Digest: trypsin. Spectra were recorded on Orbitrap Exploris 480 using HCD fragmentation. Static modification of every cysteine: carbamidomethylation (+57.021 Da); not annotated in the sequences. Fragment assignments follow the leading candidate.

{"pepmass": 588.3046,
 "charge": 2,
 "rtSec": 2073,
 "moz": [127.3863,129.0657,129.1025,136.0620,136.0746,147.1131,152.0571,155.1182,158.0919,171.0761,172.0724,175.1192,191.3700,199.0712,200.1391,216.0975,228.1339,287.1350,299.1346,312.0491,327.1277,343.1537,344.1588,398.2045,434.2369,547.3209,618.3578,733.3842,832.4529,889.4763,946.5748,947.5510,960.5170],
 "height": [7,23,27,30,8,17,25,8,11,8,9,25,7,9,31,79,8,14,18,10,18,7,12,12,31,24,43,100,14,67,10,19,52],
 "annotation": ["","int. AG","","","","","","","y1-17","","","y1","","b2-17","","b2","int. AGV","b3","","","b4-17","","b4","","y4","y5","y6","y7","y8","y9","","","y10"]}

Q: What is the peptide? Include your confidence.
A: TNAGVDAISTAR
Estimated confidence: confident
Other possibilities: -

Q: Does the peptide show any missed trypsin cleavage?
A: Count: 0.

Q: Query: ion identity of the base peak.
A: The peak at m/z 733.3842 is y7: the last 7 residues (DAISTAR), charge 1+.